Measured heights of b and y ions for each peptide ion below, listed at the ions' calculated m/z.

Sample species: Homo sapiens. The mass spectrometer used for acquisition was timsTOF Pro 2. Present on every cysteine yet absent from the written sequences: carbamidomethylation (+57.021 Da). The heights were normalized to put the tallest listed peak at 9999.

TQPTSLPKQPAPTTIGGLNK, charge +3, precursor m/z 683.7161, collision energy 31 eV
-----
230.114 (2420) b2;
428.214 (2824) b4;
450.761 (2651) y9^2;
488.283 (2536) y5;
491.272 (3169) b9^2;
534.806 (3112) y11^2;
575.317 (3227) b11^2;
601.367 (1326) y6;
628.330 (2766) b6;
702.414 (1931) y7;
711.409 (5707) y14^2;
725.383 (2566) b7;
803.462 (2219) y8;
811.467 (3054) y16^2;
861.991 (1643) y17^2;
900.515 (4582) y9;
910.517 (9999) y18^2;
981.536 (1153) b9;
1068.605 (2737) y11;
1149.626 (2075) b11;
1196.663 (2478) y12;
1421.811 (2363) y14
-----

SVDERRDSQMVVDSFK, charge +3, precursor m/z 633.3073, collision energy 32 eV
-----
294.181 (5766) y2;
381.213 (7363) y3;
429.707 (9999) b7^2;
496.240 (4907) y4;
537.252 (4294) b9^2;
595.309 (8100) y5;
602.772 (7914) b10^2;
652.307 (4846) b11^2;
694.377 (4477) y6;
759.354 (7543) b13^2;
802.870 (5580) b14^2;
876.404 (7114) b15^2;
945.438 (1288) b8;
1040.508 (3130) y9
-----

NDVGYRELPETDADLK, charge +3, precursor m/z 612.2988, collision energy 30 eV
-----
230.077 (4611) b2;
260.197 (5629) y2;
329.146 (4804) b3;
417.691 (3640) b7^2;
444.719 (9999) y8^2;
446.261 (4758) y4;
474.233 (4465) b8^2;
549.230 (5390) b5;
561.288 (4465) y5;
662.336 (5097) y6;
725.365 (4465) y12^2;
753.875 (6894) y13^2;
791.378 (3154) y7;
803.410 (4321) y14^2;
834.374 (5048) b7;
860.923 (6601) y15^2;
888.431 (6991) y8;
947.458 (3835) b8;
1130.558 (2281) y10
-----

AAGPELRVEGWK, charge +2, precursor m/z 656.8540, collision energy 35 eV
-----
390.214 (7026) y3;
426.198 (6938) b5;
519.256 (9096) y4;
539.282 (6938) b6;
887.510 (3242) y7;
923.495 (3874) b9;
980.516 (5493) b10;
1113.605 (9999) y9;
1166.595 (7294) b11;
1170.627 (5224) y10
-----

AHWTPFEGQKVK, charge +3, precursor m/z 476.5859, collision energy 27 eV
-----
209.103 (3884) b2;
344.703 (4077) y6^2;
374.276 (5039) y3;
395.183 (4231) b3;
418.237 (3076) y7^2;
435.201 (4191) b7^2;
466.764 (8886) y8^2;
496.230 (4152) b4;
502.335 (4191) y4;
517.287 (4768) y9^2;
559.356 (6845) y5;
593.283 (6039) b5;
678.857 (4345) y11^2;
688.399 (9999) y6;
740.352 (2578) b6;
835.467 (1577) y7;
869.394 (4538) b7;
926.416 (4731) b8;
932.520 (2654) y8;
1033.568 (3308) y9;
1054.474 (2115) b9;
1182.569 (346) b10;
1219.647 (1808) y10
-----

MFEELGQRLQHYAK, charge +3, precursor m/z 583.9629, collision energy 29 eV
-----
279.116 (1682) b2;
381.213 (837) y3;
408.159 (660) b3;
458.262 (447) y7^2;
518.272 (1323) y4;
522.291 (642) y8^2;
537.201 (894) b4;
550.802 (3249) y9^2;
607.344 (1581) y10^2;
616.808 (704) b10^2;
646.331 (93) y5;
650.285 (452) b5;
671.865 (4006) y11^2;
685.338 (939) b11^2;
736.386 (9999) y12^2;
759.415 (332) y6;
766.869 (381) b12^2;
802.388 (549) b13^2;
809.920 (6825) y13^2;
915.516 (407) y7;
1100.596 (482) y9;
1213.680 (310) y10;
1232.609 (509) b10;
1342.723 (376) y11
-----

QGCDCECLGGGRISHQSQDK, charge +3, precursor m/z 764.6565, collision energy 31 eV
-----
461.145 (1276) b4;
477.230 (5971) y4;
605.289 (2013) y5;
606.808 (9262) y11^2;
621.176 (3623) b5;
635.318 (8725) y12^2;
691.860 (7182) y13^2;
771.876 (8388) y14^2;
836.397 (9999) y15^2;
916.412 (5034) y16^2;
973.926 (9062) y17^2;
1053.941 (5102) y18^2;
1269.629 (4160) y12
-----

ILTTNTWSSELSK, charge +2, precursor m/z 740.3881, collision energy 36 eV
-----
227.175 (6132) b2;
429.271 (7079) b4;
563.304 (5400) y5;
644.361 (6352) b6;
650.336 (9999) y6;
836.415 (7299) y7;
917.473 (7880) b8;
937.463 (6713) y8;
1004.505 (6425) b9;
1051.505 (6425) y9;
1152.553 (4890) y10;
1253.601 (6640) y11;
1366.685 (1752) y12
-----

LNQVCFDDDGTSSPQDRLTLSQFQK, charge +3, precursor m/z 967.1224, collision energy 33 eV
-----
356.193 (4658) b3;
422.240 (5527) y3;
637.330 (5961) y5;
730.896 (3974) y12^2;
762.360 (9999) b6;
774.412 (5776) y13^2;
877.387 (6147) b7;
896.963 (4721) y16^2;
954.477 (6147) y17^2;
968.411 (7450) b17^2;
1024.953 (6274) b18^2;
1069.503 (5156) y19^2;
1120.647 (2484) y9;
1223.053 (5278) y21^2;
1272.587 (3166) y22^2;
1439.574 (2049) b13
-----

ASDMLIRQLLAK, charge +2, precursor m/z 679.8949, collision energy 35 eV
-----
218.150 (4624) y2;
274.103 (6450) b3;
331.234 (4624) y3;
405.144 (2204) b4;
518.228 (9999) b5;
631.312 (3547) b6;
728.478 (7582) y6;
787.413 (6396) b7;
841.562 (5698) y7;
915.472 (538) b8;
954.646 (5053) y8;
1028.556 (3764) b9;
1085.686 (2580) y9;
1141.640 (8656) b10;
1200.713 (2688) y10;
1212.677 (3547) b11
-----